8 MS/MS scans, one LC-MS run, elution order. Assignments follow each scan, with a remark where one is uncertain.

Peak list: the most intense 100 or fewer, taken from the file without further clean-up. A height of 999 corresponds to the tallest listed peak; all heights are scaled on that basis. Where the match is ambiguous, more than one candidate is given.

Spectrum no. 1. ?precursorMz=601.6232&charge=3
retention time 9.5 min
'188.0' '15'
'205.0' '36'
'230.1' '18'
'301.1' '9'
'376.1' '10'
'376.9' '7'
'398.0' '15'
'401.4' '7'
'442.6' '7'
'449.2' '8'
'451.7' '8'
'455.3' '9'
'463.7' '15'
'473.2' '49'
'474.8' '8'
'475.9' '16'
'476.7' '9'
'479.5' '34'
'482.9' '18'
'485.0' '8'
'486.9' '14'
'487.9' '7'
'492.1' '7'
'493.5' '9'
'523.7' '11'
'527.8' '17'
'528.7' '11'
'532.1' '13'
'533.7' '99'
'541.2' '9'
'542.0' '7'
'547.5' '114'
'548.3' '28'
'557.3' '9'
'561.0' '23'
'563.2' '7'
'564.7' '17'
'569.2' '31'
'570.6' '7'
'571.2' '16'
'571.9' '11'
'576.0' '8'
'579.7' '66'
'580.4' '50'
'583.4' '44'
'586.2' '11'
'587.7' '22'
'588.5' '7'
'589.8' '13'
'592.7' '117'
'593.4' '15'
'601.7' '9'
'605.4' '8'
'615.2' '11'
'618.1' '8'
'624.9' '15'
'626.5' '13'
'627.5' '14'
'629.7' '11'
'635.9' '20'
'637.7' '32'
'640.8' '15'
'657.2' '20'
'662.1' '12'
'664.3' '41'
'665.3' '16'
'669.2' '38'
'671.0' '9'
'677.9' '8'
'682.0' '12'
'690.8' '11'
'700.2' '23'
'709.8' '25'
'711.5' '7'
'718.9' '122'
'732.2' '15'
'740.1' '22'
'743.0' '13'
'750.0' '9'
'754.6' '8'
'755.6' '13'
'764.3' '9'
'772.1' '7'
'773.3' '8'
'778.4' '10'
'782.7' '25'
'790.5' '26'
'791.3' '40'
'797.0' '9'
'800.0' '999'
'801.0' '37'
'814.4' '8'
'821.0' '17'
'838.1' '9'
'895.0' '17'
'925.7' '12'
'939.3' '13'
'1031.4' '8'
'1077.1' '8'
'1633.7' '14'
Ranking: unknown

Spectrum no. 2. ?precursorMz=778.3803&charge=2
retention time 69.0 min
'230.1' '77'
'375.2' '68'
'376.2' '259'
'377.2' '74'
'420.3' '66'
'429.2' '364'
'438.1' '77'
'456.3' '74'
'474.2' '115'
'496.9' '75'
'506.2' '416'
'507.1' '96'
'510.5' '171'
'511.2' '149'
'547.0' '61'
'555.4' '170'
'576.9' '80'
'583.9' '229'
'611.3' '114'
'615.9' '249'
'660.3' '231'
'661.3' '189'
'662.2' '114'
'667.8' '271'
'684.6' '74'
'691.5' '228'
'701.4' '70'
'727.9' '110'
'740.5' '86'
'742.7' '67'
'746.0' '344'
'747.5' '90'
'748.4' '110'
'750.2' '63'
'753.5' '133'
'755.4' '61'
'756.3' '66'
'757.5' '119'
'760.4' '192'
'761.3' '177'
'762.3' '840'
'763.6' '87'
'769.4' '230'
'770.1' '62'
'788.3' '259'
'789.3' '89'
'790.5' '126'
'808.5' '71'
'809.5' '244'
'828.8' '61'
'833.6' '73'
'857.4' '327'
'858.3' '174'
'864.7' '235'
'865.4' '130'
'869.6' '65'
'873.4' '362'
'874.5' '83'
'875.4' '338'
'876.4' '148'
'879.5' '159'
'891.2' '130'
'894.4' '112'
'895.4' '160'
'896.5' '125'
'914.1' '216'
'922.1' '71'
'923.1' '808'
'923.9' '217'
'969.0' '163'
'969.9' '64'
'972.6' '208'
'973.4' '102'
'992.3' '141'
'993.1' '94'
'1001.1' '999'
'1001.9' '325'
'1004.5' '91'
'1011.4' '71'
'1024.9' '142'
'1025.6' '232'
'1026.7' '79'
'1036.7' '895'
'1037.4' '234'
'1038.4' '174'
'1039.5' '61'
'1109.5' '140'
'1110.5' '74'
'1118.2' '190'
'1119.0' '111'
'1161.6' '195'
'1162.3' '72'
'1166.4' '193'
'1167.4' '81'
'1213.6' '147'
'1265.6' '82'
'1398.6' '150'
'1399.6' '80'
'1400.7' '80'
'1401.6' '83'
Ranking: not identified

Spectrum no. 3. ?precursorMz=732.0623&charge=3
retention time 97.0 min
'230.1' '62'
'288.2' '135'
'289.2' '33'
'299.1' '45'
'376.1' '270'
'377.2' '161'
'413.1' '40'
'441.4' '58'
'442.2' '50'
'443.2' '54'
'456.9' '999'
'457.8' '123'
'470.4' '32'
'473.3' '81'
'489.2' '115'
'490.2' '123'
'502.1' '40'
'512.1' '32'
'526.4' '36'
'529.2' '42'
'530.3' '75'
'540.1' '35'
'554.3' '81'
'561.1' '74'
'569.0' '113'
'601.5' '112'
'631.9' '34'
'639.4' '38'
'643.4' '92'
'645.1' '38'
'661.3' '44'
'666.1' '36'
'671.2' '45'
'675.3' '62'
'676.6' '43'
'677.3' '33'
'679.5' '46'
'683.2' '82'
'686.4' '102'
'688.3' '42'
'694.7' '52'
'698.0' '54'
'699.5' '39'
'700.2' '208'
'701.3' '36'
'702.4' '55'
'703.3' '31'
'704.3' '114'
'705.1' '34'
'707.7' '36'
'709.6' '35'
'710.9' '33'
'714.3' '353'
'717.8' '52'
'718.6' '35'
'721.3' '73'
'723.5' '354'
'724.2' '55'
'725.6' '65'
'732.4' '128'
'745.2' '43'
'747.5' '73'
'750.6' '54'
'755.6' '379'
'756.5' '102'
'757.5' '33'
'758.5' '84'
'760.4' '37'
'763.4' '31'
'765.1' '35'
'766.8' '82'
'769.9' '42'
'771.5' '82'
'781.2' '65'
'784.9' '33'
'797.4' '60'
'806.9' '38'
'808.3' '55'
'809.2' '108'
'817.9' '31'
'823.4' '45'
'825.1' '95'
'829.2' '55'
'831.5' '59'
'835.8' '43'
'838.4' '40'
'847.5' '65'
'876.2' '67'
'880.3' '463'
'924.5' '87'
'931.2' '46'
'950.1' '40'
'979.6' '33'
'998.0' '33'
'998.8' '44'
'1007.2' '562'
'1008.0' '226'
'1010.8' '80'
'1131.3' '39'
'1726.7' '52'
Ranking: no reliable match

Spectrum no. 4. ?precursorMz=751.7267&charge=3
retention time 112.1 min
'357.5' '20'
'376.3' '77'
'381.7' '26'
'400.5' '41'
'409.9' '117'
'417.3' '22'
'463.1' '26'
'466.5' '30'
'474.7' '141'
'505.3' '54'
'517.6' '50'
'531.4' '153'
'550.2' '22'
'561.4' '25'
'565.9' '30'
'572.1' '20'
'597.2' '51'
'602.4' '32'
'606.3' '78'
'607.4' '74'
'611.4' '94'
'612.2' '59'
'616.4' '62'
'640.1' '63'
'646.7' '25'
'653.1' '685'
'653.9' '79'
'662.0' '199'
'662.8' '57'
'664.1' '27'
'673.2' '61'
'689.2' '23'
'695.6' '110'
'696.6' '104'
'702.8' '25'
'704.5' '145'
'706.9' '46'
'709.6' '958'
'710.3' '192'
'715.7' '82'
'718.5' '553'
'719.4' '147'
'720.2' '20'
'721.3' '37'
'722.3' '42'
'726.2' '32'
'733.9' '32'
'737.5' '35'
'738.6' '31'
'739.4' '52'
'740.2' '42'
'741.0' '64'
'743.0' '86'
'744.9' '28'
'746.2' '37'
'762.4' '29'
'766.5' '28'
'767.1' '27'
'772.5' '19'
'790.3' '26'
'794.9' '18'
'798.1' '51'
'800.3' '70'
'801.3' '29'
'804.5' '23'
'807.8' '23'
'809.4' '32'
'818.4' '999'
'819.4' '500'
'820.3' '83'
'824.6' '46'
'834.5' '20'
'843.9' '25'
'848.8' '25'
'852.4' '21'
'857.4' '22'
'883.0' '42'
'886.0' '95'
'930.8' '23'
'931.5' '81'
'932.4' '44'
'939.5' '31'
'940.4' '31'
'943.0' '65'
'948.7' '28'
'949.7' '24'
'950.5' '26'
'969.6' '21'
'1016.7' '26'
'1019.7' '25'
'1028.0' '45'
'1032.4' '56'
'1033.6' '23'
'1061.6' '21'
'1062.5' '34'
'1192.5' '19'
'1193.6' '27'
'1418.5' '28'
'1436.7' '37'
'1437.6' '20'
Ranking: no reliable match

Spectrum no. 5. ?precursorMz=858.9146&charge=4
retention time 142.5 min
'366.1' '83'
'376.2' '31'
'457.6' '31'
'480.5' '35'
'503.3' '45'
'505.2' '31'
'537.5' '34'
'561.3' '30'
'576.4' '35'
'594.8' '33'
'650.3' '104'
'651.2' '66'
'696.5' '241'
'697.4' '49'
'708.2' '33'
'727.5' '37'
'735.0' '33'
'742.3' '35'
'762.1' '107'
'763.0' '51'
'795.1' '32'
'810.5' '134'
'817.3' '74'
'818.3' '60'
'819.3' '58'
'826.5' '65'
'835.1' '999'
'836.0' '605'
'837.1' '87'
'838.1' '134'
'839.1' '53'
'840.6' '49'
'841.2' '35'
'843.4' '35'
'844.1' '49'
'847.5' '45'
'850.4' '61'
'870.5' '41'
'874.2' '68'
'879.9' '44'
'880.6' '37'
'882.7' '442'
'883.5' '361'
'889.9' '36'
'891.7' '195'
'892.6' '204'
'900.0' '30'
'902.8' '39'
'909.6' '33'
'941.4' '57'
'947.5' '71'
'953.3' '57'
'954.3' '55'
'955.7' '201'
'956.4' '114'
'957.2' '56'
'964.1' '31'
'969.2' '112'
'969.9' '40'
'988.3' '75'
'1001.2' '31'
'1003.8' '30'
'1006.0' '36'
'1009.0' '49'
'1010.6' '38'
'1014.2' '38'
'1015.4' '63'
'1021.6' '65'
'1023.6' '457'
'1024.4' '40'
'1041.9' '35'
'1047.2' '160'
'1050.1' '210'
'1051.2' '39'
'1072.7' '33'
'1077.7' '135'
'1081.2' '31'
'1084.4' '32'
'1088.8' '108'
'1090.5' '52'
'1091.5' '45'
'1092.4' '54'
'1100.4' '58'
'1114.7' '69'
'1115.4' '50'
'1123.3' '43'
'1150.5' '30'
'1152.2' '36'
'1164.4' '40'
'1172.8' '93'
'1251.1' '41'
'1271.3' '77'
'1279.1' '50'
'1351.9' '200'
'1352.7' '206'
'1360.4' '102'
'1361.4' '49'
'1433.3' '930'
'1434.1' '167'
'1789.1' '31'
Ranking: unidentified

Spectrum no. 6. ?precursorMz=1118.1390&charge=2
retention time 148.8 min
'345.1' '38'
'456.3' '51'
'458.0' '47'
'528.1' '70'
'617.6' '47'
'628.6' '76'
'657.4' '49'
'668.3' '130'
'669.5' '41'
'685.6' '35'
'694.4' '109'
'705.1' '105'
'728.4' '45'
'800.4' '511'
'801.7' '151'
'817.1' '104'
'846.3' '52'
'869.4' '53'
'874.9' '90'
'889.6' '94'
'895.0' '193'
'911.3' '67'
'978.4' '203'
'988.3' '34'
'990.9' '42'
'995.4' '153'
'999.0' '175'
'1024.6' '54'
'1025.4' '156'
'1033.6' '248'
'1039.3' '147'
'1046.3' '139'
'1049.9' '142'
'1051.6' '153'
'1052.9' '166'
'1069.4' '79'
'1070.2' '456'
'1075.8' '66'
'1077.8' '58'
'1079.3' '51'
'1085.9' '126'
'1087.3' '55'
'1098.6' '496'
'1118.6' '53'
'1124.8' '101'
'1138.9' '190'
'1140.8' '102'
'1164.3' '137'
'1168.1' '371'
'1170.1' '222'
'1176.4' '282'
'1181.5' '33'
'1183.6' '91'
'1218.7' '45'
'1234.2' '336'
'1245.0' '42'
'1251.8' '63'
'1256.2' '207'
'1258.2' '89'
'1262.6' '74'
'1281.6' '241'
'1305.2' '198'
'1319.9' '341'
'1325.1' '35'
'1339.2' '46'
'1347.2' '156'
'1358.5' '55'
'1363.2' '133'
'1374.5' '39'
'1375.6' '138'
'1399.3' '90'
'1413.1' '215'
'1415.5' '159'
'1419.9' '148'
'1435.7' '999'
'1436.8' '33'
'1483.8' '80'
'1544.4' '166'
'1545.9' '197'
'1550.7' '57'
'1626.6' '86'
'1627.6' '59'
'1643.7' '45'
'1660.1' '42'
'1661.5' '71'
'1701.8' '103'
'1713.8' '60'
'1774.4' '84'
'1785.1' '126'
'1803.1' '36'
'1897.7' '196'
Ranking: {"(tmt)-DLVQDPSLLGGTISAYK(tmt)": "long shot"}
Fragment annotation: y6 911.3, y8 1025.4, y10 1251.8, y12 1435.7, y13 1550.7, y15(2+) 889.6, b1 345.1, b2 458.0, b4 685.6, b5 800.4, b4-NH3 668.3, a4 657.4, a6 869.4, y12 13C 1436.8

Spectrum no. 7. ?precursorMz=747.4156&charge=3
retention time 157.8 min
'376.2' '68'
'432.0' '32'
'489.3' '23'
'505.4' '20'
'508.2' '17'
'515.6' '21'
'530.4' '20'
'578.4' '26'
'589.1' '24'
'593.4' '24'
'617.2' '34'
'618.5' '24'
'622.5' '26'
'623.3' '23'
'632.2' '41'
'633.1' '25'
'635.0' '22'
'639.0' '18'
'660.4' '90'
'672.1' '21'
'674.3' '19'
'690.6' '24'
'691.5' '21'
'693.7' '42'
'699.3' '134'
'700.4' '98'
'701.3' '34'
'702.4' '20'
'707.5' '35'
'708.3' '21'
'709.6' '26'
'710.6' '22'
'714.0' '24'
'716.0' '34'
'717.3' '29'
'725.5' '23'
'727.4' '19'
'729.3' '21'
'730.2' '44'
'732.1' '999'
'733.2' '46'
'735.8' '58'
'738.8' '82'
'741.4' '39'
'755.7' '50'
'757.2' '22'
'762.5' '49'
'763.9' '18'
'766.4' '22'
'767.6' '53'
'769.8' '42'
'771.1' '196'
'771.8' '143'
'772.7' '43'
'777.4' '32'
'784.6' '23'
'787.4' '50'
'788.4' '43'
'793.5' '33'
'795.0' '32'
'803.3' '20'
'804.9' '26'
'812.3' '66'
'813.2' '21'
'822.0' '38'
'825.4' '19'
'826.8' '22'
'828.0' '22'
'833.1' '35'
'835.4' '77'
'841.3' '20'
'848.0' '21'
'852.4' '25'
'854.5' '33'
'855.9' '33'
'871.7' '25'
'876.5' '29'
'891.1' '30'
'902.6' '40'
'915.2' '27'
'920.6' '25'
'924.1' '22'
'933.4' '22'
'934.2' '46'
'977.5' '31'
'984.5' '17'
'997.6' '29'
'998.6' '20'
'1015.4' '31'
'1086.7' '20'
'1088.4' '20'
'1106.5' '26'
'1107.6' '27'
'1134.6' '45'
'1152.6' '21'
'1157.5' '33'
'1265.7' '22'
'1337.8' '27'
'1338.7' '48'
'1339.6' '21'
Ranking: not identified

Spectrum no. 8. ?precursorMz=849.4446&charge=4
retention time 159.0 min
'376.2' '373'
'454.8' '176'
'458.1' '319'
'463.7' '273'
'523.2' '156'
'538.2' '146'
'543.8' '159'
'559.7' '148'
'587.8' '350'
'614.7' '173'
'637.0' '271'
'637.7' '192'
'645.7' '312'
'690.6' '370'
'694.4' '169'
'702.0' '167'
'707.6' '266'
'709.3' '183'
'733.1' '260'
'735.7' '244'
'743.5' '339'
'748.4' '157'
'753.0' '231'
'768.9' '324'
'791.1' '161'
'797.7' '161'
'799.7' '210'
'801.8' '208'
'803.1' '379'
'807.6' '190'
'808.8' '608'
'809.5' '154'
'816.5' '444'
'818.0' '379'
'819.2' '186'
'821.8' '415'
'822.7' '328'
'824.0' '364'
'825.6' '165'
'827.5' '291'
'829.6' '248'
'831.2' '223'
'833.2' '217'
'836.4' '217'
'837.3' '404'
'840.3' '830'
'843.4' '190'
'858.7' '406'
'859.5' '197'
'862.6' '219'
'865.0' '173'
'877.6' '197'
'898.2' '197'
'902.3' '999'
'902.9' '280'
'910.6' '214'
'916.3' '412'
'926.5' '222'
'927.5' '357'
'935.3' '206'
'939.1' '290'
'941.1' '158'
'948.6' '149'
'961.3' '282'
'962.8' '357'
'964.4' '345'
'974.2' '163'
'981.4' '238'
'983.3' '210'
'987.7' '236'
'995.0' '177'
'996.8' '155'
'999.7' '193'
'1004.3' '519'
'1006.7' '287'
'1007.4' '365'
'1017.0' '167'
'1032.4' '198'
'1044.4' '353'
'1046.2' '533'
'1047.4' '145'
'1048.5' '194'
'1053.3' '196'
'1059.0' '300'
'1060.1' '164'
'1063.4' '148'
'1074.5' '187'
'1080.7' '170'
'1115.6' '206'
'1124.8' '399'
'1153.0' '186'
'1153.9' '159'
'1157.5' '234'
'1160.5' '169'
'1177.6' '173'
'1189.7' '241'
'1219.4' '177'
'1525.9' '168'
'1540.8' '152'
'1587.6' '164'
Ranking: no reliable match

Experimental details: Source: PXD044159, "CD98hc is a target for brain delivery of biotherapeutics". Sample organism: Homo sapiens. The study engineers an Fc-based transport vehicle binding CD98hc (SLC3A2) to carry antibodies across the blood-brain barrier, and characterises its kinetics and biodistribution in knock-in mice and cynomolgus monkeys. These runs are TMT-multiplexed proteomics of isolated brain vessels (capillaries), likely used to profile membrane transporter targets such as CD98hc at the blood-brain barrier. The runs are two TMT sets, each split into 8 high-pH fractions. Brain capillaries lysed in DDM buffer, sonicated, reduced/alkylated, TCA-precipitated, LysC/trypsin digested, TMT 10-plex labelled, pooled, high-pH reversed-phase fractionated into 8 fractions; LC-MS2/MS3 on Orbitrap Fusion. The sample was digested using trypsin. For these measurements the instrument was Orbitrap Fusion and fragmentation was done by CID. MS2 resolution: low (0.5 m/z tolerance).